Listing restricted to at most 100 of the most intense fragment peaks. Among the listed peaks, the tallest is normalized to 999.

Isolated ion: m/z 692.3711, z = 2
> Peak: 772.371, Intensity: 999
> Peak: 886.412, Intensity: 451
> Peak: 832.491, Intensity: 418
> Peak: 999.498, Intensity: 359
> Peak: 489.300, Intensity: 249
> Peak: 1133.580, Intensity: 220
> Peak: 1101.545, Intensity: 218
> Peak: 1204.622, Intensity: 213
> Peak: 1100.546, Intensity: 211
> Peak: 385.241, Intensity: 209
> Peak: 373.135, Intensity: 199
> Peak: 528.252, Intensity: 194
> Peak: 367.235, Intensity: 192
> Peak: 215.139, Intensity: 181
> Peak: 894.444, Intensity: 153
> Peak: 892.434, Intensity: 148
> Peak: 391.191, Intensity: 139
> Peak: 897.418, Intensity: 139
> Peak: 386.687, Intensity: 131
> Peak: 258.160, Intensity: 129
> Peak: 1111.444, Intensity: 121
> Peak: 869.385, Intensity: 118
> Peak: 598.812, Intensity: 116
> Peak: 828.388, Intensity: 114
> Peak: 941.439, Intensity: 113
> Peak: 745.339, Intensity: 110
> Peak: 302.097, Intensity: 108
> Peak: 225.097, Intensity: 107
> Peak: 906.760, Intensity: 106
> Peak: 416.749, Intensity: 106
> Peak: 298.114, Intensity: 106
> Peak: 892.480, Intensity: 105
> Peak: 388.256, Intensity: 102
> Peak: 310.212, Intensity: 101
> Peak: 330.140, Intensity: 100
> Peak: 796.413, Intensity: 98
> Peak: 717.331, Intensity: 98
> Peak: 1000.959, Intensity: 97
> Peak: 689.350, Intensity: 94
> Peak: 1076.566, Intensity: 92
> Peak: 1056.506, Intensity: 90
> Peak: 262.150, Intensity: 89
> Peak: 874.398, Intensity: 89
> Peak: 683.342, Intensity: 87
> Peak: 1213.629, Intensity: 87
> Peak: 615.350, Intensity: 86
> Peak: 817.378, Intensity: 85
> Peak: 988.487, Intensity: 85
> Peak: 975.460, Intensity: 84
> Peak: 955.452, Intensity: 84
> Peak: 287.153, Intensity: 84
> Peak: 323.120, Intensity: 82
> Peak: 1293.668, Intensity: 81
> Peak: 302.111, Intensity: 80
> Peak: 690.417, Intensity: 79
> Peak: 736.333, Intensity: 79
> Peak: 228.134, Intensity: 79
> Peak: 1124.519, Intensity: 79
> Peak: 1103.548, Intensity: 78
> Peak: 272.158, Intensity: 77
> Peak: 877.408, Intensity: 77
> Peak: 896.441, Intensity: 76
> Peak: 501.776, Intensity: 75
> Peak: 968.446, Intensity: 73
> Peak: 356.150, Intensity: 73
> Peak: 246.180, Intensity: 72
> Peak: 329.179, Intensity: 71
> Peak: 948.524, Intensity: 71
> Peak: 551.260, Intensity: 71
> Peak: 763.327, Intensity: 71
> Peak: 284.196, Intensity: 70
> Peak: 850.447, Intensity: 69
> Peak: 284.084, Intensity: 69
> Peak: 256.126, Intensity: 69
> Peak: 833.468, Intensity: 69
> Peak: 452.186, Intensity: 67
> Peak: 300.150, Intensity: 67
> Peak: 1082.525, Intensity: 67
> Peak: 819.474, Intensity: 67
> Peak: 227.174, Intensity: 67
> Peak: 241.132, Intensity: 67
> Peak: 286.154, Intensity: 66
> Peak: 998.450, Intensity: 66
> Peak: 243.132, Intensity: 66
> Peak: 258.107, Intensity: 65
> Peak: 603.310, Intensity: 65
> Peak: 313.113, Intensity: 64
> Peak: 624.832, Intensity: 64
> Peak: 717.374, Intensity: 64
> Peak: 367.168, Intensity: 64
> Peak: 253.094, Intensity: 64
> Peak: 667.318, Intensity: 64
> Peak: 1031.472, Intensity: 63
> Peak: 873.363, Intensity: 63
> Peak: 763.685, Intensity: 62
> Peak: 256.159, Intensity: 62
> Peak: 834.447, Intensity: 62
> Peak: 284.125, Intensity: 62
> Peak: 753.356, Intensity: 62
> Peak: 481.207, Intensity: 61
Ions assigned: 391.191 -> y3 +SER | 528.252 -> y4 +H | 772.371 -> y6 +PF | 386.687 -> y6++ | 886.412 -> y7 +N | 999.498 -> y8 +L | 1100.546 -> y9 +T | 1213.629 -> y10 +L | 284.196 -> b3 +GLL | 385.241 -> b4 +T | 286.154 -> y2-H2O | 869.385 -> y7-NH3 | 1082.525 -> y9-H2O | 598.812 -> y10-NH3++ | 367.235 -> b4-H2O | 329.179 -> internal TLN | 1101.545 -> y9 13C
First choice: GLLTLNPFHSER (99%)
Chemical formula: C62H98N18O18
Backbone bonds with an ion: 7 of 11
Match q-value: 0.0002
Precursor neutral mass: 1382.728 Da

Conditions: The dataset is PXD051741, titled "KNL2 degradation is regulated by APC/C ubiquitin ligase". The sample comes from Arabidopsis thaliana. Recorded for this sample: extract: IgG bead affinity purification, in-gel tryptic digest. Cleavage enzyme: trypsin. Note that the instrument was maXis.